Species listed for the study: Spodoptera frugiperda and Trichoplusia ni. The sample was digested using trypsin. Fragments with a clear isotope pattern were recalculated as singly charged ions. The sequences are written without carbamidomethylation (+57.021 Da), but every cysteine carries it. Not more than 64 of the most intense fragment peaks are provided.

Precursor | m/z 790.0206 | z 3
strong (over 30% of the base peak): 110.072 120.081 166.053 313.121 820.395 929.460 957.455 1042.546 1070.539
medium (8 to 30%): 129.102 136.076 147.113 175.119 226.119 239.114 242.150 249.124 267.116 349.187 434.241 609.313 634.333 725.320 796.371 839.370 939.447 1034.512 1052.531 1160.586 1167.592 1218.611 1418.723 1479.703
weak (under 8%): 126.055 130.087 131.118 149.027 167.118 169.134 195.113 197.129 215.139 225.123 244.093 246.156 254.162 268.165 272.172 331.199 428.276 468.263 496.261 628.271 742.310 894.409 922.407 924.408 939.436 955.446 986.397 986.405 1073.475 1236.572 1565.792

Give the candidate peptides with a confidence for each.
RPAPPDADHLPPPGFNDNM[Oxidation]FM[Oxidation]
Posterior probability: 99%

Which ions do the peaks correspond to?
b(10) at 1070.539, b(9) at 957.455, imm. H at 110.072, b(8) at 820.395, y(1) at 166.053, a(10) at 1042.546, y(2) at 313.121, imm. F at 120.081, a(9) at 929.460, b(11) at 1167.592, b(6) at 634.333, y(2)-CH4SO at 249.124, b(10)-H2O at 1052.531, b(14) at 1418.723, b(9)-H2O at 939.447, internal-PPPG at 349.187, b(2) at 254.162, internal-PP at 195.113, b(15) at 1565.792, internal-PPGFND at 628.271, internal-PP-CO at 167.118

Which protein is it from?
Proteasome inhibitor PI31 subunit (LOC118282034, A0A2H1WYP4, Spodoptera frugiperda), residues 261 to 281.

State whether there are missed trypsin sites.
No, none.